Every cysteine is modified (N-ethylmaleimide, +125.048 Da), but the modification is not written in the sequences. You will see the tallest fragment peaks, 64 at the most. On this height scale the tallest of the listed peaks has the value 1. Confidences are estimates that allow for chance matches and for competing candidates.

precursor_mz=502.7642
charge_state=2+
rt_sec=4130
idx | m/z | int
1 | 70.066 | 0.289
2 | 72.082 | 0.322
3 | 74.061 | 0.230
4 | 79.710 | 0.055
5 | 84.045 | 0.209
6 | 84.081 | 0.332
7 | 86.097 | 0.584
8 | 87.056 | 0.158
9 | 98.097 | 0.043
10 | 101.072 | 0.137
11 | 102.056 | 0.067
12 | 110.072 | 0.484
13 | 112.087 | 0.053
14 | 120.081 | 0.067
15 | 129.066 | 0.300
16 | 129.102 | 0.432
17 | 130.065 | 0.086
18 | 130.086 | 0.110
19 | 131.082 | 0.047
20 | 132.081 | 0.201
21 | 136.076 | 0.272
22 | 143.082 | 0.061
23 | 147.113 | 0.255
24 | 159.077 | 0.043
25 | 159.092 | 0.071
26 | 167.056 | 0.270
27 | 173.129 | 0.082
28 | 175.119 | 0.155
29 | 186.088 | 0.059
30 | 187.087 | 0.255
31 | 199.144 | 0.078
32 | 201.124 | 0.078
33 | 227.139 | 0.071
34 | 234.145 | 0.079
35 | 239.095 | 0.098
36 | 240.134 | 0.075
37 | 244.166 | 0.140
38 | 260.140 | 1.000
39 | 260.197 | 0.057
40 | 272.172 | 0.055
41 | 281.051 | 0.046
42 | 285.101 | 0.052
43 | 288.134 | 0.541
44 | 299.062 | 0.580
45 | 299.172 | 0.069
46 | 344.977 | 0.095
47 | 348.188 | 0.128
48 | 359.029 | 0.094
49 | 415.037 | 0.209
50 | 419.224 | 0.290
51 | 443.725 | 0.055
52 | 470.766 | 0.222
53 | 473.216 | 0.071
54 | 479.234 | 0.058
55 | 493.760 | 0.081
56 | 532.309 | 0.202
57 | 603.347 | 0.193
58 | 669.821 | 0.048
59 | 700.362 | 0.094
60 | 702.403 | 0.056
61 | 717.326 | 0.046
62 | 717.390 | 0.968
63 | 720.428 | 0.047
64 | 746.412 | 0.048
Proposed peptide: TWNAIANSK
Confidence in the match: 90%
PTMs: none | Chemical formula: C44H69N13O14 | Share of listed intensity explained: 51% | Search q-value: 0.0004 | Species: Drosophila melanogaster | Order taken from the database: T1-W2
Fragment annotation: [(147.113, "y1"), (234.145, "y2"), (348.188, "y3"), (419.224, "y4"), (532.309, "y5"), (603.347, "y6"), (717.390, "y7"), (288.134, "b2"), (473.216, "b4"), (129.102, "y1-H2O"), (130.086, "y1-NH3"), (700.362, "y7-NH3"), (443.725, "y8-NH3 2+"), (74.061, "a1"), (260.140, "a2"), (493.760, "prec-H2O 2+"), (186.088, "int. NA"), (299.172, "int. NAI"), (84.081, "imm(K-NH3)"), (86.097, "imm(L/I)"), (87.056, "imm(N)"), (159.092, "imm(W)")]

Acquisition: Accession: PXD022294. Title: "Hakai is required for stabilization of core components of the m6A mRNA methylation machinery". Sampled organism(s): Drosophila melanogaster. The sample: strain: S2R+; material: cells; genotype: control knockdown (lacZ dsRNA). Proteins were digested with trypsin. Measured on Q Exactive Plus (HCD).